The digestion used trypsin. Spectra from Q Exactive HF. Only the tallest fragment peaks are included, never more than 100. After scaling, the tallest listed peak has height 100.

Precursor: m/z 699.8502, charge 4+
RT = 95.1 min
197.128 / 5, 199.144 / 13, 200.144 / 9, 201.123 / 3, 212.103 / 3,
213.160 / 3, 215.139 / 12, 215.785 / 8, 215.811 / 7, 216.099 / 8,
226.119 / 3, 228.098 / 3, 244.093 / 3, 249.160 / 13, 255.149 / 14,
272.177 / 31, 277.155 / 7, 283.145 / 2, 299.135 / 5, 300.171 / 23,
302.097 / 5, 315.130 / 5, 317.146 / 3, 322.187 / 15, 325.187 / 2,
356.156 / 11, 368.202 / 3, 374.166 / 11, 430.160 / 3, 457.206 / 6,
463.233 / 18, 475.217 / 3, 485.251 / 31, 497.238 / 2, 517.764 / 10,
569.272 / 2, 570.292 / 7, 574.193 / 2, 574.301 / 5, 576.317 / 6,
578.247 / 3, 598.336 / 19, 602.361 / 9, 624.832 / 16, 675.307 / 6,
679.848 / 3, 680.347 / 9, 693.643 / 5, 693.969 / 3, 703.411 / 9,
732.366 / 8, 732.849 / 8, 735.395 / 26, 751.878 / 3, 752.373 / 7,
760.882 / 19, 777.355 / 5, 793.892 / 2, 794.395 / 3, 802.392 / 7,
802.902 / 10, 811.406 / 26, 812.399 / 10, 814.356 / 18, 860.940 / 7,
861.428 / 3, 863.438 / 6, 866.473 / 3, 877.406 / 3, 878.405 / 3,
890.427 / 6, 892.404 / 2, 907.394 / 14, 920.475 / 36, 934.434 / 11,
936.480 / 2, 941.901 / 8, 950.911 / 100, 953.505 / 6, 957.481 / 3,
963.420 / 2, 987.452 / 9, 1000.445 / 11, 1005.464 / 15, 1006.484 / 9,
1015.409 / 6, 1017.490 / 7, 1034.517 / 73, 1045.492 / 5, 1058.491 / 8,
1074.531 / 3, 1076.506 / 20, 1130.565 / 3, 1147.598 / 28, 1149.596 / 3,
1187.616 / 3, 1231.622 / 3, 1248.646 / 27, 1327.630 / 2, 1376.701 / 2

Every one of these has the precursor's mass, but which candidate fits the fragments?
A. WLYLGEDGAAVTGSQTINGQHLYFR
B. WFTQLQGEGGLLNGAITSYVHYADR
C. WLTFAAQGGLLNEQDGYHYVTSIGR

A - WLYLGEDGAAVTGSQTINGQHLYFR. b and y ions matched: 24 for A, 1 for B and 1 for C.

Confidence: 99%
Identified fragments: 1034.517 (y8); 920.475 (y7); 485.251 (y3); 272.177 (a2); 1147.598 (y9); 1248.646 (y10); 735.395 (y5); 811.406 (y14++); 300.171 (b2); 1076.506 (b10); 760.882 (y13++); 598.336 (y4); 463.233 (b3); 624.832 (y10++); 1005.464 (b9); 322.187 (y2); 249.160 (int(LY-CO)); 215.139 (int(TI)); 934.434 (b8); 374.166 (int(TGSQ)); 517.764 (y8++); 802.902 (y14-NH3++); 680.347 (y11-NH3++); 987.452 (b9-H2O); 732.366 (y12++); 216.099 (int(SQ)); 1058.491 (b10-H2O); 277.155 (int(LY)); 1017.490 (y8-NH3); 802.392 (y14-H2O++); 752.373 (y13-NH3++); 860.940 (y15++); 576.317 (b4); 574.301 (y9++); 302.097 (int(GED)); 315.130 (int(DGAA)); 197.128 (int(TI-H2O)); 299.135 (int(SQT-H2O)); 244.093 (int(DGA)); 679.848 (y11-H2O++); 1231.622 (y10-NH3); 1130.565 (y9-NH3); 751.878 (y13-H2O++); 317.146 (int(SQT)); 878.405 (b7 iso1); 368.202 (y5++); 877.406 (b7); 201.123 (int(VT)); 1376.701 (y11)